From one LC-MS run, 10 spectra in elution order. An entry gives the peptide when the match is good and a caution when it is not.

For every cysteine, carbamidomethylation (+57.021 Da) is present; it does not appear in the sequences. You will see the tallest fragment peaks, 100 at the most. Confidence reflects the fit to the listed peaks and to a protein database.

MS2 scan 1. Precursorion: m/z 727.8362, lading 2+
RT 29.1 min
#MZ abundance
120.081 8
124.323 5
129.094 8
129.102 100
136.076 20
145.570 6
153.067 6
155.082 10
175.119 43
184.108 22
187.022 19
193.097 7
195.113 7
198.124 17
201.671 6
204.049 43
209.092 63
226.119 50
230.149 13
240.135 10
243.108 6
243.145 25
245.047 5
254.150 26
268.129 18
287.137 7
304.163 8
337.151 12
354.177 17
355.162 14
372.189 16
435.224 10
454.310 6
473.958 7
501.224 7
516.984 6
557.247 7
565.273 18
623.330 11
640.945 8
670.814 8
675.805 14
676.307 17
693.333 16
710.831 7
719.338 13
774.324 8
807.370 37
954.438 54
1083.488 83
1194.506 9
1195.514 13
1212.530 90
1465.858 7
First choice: NKEEFNQNFER, secure
Precursor mass error: -0.5 ppm | Backbone bonds with an ion: 9 of 10 | Residues whose order the peaks leave open: N8-F9
Fragment annotation:
- y9, 1212.530
- y8, 1083.488
- y7, 954.438
- b2-NH3, 226.119
- y1, 175.119
- y6, 807.370
- b2, 243.145
- y4, 565.273
- y5-NH3, 676.307
- b3-H2O, 354.177
- b3, 372.189
- y5, 693.333
- b3-NH3, 355.162
- y9-NH3, 1195.514
- y9-H2O, 1194.506
- y2, 304.163
- immonium F, 120.081
- y10²⁺, 670.814
- y2-NH3, 287.137
- b4, 501.224
- NQ internal, 243.108

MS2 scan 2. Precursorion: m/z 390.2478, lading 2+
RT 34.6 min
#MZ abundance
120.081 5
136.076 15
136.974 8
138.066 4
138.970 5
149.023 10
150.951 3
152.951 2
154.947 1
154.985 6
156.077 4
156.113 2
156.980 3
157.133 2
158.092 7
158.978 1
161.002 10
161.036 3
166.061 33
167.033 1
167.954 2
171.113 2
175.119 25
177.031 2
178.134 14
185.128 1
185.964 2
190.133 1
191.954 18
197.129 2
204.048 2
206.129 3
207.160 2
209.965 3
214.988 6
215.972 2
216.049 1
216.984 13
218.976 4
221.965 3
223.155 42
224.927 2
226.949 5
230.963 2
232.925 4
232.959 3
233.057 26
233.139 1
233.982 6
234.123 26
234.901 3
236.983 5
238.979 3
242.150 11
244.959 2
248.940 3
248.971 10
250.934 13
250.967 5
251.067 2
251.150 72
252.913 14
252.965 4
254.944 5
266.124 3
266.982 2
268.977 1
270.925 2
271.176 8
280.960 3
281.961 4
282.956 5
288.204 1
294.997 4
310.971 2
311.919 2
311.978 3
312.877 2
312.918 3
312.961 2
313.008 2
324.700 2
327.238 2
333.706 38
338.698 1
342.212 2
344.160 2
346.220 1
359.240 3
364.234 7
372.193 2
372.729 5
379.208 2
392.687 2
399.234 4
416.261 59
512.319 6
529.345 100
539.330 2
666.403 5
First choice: LHLGALR, probable
Precursor mass error: -0.4 ppm | Backbone bonds with an ion: 6 of 6 | Residues whose order the peaks leave open: none
Fragment annotation:
- y5, 529.345
- b2, 251.150
- y4, 416.261
- a2, 223.155
- y6²⁺, 333.706
- y1, 175.119
- LGA internal, 242.150
- y2-NH3, 271.176
- b3, 364.234
- y1-NH3, 158.092
- y5-NH3, 512.319
- y6, 666.403
- y4-NH3, 399.234
- y3, 359.240
- LG internal, 171.113
- y3-NH3, 342.212
- AL-CO internal, 157.133
- HLGA internal, 379.208
- y2, 288.204
- AL internal, 185.128
- b3-H2O, 346.220
- b2-H2O, 233.139

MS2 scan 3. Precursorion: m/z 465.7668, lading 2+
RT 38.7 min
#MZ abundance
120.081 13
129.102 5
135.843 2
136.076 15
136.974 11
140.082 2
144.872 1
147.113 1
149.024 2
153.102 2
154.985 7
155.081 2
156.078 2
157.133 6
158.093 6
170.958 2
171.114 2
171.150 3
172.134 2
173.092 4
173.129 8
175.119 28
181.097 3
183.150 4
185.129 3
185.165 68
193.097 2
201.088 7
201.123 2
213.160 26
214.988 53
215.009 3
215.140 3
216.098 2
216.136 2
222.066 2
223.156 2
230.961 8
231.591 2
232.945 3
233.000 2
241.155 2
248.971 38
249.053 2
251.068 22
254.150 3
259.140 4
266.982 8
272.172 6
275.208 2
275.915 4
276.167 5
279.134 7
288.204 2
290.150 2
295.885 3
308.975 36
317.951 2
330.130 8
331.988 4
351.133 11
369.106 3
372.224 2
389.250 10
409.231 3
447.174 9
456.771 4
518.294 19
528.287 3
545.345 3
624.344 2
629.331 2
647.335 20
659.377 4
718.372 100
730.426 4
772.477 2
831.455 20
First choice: VLAEEITR, secure
Precursor mass error: +0.9 ppm | Backbone bonds with an ion: 7 of 7 | Residues whose order the peaks leave open: none
Fragment annotation:
- y6, 718.372
- a2, 185.165
- y1, 175.119
- b2, 213.160
- y7, 831.455
- y5, 647.335
- y4, 518.294
- y3, 389.250
- AEE internal, 330.130
- AE internal, 201.088
- y1-NH3, 158.093
- LA-CO internal, 157.133
- y2, 276.167
- y2-NH3, 259.140
- AE-CO internal, 173.092
- LA internal, 185.129
- IT internal, 215.140
- y5-H2O, 629.331
- y3-NH3, 372.224

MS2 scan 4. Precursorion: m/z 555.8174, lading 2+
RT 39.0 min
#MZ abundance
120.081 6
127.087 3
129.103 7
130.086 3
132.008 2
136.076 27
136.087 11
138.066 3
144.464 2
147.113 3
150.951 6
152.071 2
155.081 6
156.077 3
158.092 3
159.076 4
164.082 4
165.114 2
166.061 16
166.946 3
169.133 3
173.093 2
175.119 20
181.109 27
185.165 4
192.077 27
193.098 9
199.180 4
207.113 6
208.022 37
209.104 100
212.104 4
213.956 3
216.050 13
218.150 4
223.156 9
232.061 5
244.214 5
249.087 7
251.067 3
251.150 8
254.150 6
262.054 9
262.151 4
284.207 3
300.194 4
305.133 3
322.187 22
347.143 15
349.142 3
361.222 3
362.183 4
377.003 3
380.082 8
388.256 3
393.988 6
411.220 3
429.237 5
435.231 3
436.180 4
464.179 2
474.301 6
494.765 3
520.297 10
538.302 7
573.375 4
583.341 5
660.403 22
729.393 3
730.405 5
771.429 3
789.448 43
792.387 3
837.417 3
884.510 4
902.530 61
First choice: AHLESVLVSR, secure
Precursor mass error: +0.8 ppm | Backbone bonds with an ion: 9 of 9 | Residues whose order the peaks leave open: none
Fragment annotation:
- b2, 209.104
- y8, 902.530
- y7, 789.448
- a2, 181.109
- y6, 660.403
- b3, 322.187
- y1, 175.119
- y9²⁺, 520.297
- HL-CO internal, 223.156
- HL internal, 251.150
- y4, 474.301
- LESV internal, 429.237
- y2, 262.151
- y5, 573.375
- SVL internal, 300.194
- y7-H2O, 771.429
- y3, 361.222
- y1-NH3, 158.092

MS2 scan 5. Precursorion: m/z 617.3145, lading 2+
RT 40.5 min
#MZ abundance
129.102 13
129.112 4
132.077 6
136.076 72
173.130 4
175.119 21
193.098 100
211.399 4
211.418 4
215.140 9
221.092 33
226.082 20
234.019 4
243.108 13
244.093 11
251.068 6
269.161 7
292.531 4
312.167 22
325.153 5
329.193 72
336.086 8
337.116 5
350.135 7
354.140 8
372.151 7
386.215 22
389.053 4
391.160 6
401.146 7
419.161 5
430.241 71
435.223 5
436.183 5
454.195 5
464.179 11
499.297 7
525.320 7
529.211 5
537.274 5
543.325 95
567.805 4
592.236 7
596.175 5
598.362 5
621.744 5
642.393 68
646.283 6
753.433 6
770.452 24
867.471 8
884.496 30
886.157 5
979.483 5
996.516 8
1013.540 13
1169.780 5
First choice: GYENQVITPGR, secure
Precursor mass error: -0.4 ppm | Backbone bonds with an ion: 8 of 10 | Residues whose order the peaks leave open: G1-Y2, P9-G10
Fragment annotation:
- a2, 193.098
- y5, 543.325
- y3, 329.193
- immonium Y, 136.076
- y4, 430.241
- y6, 642.393
- b2, 221.092
- y8, 884.496
- y7, 770.452
- y3-NH3, 312.167
- y1, 175.119
- EN-H2O internal, 226.082
- y9, 1013.540
- NQ internal, 243.108
- EN internal, 244.093
- b4, 464.179
- IT internal, 215.140
- y8-NH3, 867.471
- ENQ-H2O internal, 354.140
- y9-NH3, 996.516
- b3, 350.135
- y5-H2O, 525.320
- ENQ internal, 372.151
- b5, 592.236
- y7-NH3, 753.433
- a4, 436.183
- immonium R, 129.112

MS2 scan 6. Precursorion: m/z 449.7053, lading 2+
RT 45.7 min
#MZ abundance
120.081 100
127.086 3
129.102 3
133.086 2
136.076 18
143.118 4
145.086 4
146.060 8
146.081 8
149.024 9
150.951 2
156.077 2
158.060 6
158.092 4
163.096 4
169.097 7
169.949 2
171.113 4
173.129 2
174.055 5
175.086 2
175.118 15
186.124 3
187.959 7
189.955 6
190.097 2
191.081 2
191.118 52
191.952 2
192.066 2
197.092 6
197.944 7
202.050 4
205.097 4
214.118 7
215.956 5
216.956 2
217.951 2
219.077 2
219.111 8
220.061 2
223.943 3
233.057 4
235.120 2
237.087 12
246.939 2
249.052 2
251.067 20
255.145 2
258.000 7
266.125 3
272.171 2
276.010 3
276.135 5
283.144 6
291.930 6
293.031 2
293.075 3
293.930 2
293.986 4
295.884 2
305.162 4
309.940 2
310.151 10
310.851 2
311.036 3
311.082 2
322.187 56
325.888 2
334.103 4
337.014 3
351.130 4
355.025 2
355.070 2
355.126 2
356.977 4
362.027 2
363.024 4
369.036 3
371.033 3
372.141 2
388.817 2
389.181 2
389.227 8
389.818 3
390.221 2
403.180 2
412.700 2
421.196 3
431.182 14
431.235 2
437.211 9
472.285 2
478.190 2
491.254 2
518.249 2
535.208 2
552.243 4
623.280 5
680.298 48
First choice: AFGADDFR, probable
Precursor mass error: -2.3 ppm | Backbone bonds with an ion: 6 of 7 | Residues whose order the peaks leave open: A1-F2
Fragment annotation:
- immonium F, 120.081
- y2, 322.187
- a2, 191.118
- y6, 680.298
- y1, 175.118
- y3, 437.211
- b2, 219.111
- b3, 276.135
- y5, 623.280
- y2-NH3, 305.162
- y4, 552.243
- FG internal, 205.097
- y1-NH3, 158.092
- y4-NH3, 535.208

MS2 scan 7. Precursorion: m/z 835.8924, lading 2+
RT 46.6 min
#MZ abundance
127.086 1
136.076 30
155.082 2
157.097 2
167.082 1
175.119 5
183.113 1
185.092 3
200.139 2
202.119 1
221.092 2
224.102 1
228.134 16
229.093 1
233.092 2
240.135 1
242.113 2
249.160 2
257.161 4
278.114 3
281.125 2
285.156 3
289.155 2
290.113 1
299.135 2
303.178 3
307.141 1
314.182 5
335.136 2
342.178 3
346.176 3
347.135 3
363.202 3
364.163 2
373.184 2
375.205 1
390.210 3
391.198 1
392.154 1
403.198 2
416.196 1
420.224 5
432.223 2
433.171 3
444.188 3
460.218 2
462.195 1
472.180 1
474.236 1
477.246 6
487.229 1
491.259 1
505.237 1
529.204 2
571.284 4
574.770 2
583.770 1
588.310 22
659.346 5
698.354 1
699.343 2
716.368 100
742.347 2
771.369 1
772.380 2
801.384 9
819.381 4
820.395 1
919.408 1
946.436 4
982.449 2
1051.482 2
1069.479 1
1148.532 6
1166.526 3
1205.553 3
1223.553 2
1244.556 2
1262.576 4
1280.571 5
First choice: none found

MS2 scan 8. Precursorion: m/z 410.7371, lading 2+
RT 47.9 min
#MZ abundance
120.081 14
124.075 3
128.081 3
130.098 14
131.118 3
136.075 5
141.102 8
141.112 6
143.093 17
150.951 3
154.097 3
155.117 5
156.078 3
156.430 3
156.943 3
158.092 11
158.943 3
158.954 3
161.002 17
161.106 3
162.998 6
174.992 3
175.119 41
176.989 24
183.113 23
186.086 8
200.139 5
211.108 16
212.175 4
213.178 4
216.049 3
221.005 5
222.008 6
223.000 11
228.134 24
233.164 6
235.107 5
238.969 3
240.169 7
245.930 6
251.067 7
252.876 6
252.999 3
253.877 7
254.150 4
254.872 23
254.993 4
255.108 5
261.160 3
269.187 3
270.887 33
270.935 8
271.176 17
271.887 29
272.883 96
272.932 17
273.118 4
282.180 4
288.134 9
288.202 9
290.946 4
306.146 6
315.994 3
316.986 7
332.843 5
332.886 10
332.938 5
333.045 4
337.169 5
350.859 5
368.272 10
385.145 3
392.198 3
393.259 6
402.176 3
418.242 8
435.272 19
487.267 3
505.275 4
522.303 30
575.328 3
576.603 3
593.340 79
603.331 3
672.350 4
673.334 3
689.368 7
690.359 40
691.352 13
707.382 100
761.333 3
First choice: INASFLR, secure
Precursor mass error: -0.8 ppm | Backbone bonds with an ion: 6 of 6 | Residues whose order the peaks leave open: none
Fragment annotation:
- y6, 707.382
- y5, 593.340
- y1, 175.119
- y6-NH3, 690.359
- y4, 522.303
- b2, 228.134
- y3, 435.272
- a3, 271.176
- b2-NH3, 211.108
- immonium F, 120.081
- y1-NH3, 158.092
- y2, 288.202
- ASF-H2O internal, 288.134
- NA internal, 186.086
- y3-NH3, 418.242
- y6-H2O, 689.368
- ASF internal, 306.146
- FL-CO internal, 233.164
- a2, 200.139
- SF internal, 235.107
- NAS-H2O internal, 255.108
- NAS internal, 273.118
- y4-NH3, 505.275
- FL internal, 261.160
- y5-H2O, 575.328

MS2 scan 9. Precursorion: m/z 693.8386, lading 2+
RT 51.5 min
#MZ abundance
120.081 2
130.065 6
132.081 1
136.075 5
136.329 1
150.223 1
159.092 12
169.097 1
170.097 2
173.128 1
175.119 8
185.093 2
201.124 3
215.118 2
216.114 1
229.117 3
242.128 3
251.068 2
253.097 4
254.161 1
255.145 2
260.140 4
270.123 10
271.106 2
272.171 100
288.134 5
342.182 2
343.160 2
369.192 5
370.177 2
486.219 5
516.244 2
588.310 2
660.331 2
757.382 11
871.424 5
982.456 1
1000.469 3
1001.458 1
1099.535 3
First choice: WTVENPSSVDPR, probable
Precursor mass error: +3.7 ppm | Backbone bonds with an ion: 7 of 11 | Residues whose order the peaks leave open: W1-T2, V3-E4, S7-V9
Fragment annotation:
- y2, 272.171
- immonium W, 159.092
- y7, 757.382
- b2-H2O, 270.123
- y1, 175.119
- PSSVD internal, 486.219
- y8, 871.424
- b3-H2O, 369.192
- b2, 288.134
- a2, 260.140
- b9, 1000.469
- y10, 1099.535
- TV internal, 201.124
- VE internal, 229.117
- y2-NH3, 255.145
- VEN internal, 343.160
- b4, 516.244
- y6, 660.331
- PS internal, 185.093
- y2-H2O, 254.161
- b9-H2O, 982.456
- TV-CO internal, 173.128

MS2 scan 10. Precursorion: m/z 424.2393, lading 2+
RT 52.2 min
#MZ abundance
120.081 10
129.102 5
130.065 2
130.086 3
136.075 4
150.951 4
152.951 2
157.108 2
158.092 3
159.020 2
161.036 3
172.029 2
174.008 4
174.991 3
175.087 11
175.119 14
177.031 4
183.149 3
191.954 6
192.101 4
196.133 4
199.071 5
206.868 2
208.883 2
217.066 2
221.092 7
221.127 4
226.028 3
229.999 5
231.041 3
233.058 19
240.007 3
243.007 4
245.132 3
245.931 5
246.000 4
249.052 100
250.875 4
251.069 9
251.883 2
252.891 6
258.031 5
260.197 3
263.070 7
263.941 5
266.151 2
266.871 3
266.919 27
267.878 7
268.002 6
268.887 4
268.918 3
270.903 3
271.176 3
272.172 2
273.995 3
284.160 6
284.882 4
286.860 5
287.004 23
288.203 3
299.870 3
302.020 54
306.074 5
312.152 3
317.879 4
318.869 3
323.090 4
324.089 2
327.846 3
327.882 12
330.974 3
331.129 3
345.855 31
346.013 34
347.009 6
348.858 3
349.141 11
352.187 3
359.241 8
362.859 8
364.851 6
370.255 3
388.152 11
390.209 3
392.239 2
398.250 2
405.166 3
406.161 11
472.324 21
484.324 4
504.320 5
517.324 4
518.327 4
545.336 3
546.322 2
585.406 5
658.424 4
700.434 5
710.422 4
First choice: M[+15.9949]DILAIR, probable
Precursor mass error: +0.9 ppm | Backbone bonds with an ion: 6 of 6 | Residues whose order the peaks leave open: none
Fragment annotation:
- y4, 472.324
- y1, 175.119
- y3, 359.241
- b2, 263.070
- y6, 700.434
- b2-CH4SO, 199.071
- y5, 585.406
- y1-NH3, 158.092
- y2-NH3, 271.176
- y2, 288.203
- y1-H2O, 157.108
- precursor-CH4SO²⁺, 392.239

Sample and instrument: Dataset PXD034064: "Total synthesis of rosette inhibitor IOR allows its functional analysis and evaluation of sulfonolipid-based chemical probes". Photoaffinity probe (7.5 µM) labelling with UV crosslinking, then click chemistry to biotin-TAMRA. Streptavidin enrichment with on-bead trypsin/Lys-C digestion, or in-gel digestion. Nano-LC on a 50 cm C18 column, DDA on Q Exactive Plus/HF. Cleavage enzyme: trypsin.